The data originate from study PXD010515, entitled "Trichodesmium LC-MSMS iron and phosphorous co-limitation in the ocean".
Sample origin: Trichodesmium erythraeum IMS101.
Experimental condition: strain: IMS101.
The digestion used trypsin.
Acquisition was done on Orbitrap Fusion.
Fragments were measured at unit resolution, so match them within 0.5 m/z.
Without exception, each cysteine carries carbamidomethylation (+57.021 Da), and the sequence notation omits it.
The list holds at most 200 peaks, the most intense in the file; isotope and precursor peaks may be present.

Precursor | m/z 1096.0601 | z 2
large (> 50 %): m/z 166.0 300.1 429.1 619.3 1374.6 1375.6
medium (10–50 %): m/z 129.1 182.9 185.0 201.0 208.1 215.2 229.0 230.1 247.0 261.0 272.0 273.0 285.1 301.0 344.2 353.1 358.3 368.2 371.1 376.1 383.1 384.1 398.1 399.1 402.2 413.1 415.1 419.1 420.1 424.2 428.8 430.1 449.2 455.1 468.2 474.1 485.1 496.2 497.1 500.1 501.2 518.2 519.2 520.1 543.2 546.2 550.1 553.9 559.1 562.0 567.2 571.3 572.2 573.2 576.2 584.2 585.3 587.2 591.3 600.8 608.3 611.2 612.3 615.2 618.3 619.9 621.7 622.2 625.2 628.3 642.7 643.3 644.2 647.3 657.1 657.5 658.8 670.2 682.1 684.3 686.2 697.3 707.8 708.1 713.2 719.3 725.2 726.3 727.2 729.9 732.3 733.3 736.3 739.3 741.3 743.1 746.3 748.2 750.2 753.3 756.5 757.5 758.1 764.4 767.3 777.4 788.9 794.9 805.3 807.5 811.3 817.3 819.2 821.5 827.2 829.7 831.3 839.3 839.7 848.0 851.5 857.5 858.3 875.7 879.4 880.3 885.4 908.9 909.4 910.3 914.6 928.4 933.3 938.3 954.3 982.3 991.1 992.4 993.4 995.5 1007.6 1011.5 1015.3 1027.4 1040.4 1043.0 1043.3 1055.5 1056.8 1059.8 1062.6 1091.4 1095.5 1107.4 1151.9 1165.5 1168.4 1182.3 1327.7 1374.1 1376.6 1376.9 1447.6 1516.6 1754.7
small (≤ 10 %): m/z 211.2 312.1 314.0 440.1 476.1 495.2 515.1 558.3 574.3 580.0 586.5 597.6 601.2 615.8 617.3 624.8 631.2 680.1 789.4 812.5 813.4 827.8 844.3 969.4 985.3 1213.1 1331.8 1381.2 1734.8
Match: VM[Oxidation]PMAEAAPLGDLFITVTGNK
Confidence: fairly confident, 95%
Elemental formula: C97H159N23O30S2
Monoisotopic mass: 2190.1065 Da
Matched intensity: 21%
Organism: Trichodesmium erythraeum
Neutral mass: 2190.106 Da
Ion assignments: 261.0 y2+; 419.1 y4+; 518.2 y5+; 619.3 y6+; 732.3 y7+; 879.4 y8+; 1107.4 y10+; 1374.6 y13+; 247.0 b2+; 344.2 b3+; 546.2 b5+; 746.3 b7+; 817.3 b8+; 1027.4 b10+; 300.1 y3-H2O+; 601.2 y6-H2O+; 229.0 b2-H2O+; 657.1 b6-H2O+; 519.2 y5+ isotope; 733.3 y7+ isotope; 880.3 y8+ isotope; 1375.6 y13+ isotope